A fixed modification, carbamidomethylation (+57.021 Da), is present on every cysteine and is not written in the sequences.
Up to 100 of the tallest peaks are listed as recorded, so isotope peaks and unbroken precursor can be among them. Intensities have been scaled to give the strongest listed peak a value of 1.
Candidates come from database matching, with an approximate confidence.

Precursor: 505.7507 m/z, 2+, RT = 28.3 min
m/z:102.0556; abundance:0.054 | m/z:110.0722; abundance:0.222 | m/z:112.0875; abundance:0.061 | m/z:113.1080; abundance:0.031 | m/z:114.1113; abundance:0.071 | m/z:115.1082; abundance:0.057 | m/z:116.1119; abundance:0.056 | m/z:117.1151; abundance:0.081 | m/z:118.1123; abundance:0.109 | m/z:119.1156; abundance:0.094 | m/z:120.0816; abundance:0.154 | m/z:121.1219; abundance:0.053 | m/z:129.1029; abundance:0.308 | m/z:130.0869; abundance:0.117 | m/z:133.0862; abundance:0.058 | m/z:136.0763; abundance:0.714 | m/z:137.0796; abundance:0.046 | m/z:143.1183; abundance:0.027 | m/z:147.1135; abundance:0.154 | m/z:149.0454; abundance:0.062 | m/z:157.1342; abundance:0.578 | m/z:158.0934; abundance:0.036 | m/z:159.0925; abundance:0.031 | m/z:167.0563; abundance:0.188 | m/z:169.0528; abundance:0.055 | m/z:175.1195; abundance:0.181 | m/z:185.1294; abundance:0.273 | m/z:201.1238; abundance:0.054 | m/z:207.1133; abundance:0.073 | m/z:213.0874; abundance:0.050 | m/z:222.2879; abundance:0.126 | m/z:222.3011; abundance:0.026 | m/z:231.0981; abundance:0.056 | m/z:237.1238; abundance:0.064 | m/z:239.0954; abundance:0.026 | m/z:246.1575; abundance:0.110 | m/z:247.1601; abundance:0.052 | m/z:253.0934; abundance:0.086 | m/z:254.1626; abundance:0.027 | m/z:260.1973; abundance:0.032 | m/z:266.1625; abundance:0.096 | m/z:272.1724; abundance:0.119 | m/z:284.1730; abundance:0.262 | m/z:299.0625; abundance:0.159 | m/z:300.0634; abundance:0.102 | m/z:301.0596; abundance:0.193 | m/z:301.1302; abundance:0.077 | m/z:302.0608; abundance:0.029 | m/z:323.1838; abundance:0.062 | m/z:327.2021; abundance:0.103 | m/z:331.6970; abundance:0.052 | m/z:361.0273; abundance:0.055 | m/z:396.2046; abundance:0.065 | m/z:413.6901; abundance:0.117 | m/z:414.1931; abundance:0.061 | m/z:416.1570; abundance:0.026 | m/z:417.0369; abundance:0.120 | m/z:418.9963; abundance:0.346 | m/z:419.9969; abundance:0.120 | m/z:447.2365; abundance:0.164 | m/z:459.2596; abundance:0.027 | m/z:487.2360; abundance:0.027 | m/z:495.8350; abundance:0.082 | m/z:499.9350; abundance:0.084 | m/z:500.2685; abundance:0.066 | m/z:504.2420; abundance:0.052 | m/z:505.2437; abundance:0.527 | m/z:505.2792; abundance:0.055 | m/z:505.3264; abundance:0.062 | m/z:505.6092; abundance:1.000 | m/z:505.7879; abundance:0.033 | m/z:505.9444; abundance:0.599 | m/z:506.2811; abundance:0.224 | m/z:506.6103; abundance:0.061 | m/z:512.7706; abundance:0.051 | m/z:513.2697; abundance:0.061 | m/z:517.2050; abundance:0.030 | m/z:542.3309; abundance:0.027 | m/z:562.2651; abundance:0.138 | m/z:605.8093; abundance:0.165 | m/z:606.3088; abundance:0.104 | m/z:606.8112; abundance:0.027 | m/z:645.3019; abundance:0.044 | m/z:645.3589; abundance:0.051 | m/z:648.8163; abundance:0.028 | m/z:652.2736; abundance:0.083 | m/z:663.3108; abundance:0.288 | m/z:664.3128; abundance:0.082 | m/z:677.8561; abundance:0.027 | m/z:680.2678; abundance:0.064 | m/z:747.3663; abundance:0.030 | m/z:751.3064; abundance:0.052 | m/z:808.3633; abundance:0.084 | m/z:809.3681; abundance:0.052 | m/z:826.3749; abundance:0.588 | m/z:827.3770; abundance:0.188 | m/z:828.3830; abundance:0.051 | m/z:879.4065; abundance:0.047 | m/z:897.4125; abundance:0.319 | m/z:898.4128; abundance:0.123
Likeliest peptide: LAYTDYHK (99%)
Mods: none | Elemental formula: C47H67N11O14 | Mass error: -0.0 ppm | Bonds covered: 7 of 7 | Taxon: Homo sapiens | Observed mass: 1009.487 Da | Residues the ladder does not order: none
Annotation: imm H (110.0722), y(1)-H2O (129.1029), y(1)-NH3 (130.0869), imm Y (136.0763), imm Y M+1 (137.0796), y(1) (147.1135), a(2) (157.1342), b(2) (185.1294), y(2)-H2O (266.1625), y(2) (284.1730), YH internal (301.1302), y(6)^2 (413.6901), y(6)^2 M+1 (414.1931), DYH internal (416.1570), y(3) (447.2365), TDYH internal (517.2050), y(4) (562.2651), y(5)-H2O (645.3019), y(5) (663.3108), y(5) M+1 (664.3128), y(6)-H2O (808.3633), y(6)-H2O M+1 (809.3681), y(6) (826.3749), y(6) M+1 (827.3770), y(6) M+2 (828.3830), y(7)-H2O (879.4065), y(7) (897.4125), y(7) M+1 (898.4128)

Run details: The sample derives from Homo sapiens. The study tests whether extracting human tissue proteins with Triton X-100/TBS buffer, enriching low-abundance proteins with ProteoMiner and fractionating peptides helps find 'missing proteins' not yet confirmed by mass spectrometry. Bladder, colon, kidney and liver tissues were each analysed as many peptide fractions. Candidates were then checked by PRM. Recorded for this sample: material: bladder tissue; method: LC-MS/MS, Q Exactive HF. Fragmentation by HCD.